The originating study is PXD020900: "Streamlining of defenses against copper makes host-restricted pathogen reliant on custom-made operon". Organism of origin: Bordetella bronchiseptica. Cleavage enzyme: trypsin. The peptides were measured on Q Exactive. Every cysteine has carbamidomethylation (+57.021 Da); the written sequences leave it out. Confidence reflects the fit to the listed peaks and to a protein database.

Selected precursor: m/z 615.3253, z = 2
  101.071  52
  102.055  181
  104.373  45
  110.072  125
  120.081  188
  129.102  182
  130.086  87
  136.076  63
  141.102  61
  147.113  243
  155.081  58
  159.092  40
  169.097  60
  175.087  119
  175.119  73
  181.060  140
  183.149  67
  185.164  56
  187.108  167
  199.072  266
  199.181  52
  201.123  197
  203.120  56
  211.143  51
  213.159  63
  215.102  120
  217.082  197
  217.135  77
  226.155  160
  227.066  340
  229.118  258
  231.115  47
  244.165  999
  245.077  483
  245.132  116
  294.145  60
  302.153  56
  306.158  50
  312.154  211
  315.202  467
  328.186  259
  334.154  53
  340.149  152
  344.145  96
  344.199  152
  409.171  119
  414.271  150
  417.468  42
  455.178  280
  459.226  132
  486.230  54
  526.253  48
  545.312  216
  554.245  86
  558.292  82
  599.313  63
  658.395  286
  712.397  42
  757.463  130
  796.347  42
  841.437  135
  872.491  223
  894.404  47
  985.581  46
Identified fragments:
m/z 147.11: y1
m/z 244.17: y2
m/z 315.20: y3
m/z 414.27: y4
m/z 545.31: y5
m/z 658.40: y6
m/z 757.46: y7
m/z 872.49: y8
m/z 985.58: y9
m/z 245.08: b2
m/z 129.10: y1-H2O
m/z 130.09: y1-NH3
m/z 226.16: y2-H2O
m/z 227.07: b2-H2O
m/z 340.15: b3-H2O
m/z 455.18: b4-H2O
m/z 554.25: b5-H2O
m/z 102.06: a1
m/z 217.08: a2
m/z 141.10: internal AP-CO
m/z 169.10: internal AP
m/z 185.16: internal VI-CO
m/z 187.11: internal DV-CO
m/z 201.12: internal DI-CO
m/z 203.12: internal MV-CO
m/z 213.16: internal VI
m/z 215.10: internal DV
m/z 217.14: internal IM-CO
m/z 229.12: internal DI
m/z 231.12: internal MV
m/z 245.13: internal IM
m/z 302.15: internal MVA
m/z 328.19: internal IDV
m/z 344.15: internal DID
m/z 344.20: internal VIM
m/z 459.23: internal DVIM
Best hit: EDIDVIMVAPK (prob. 99%)
Precursor mass error: -1.0 ppm | Share of listed intensity explained: 74% | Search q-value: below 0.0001 | Species: Bordetella bronchiseptica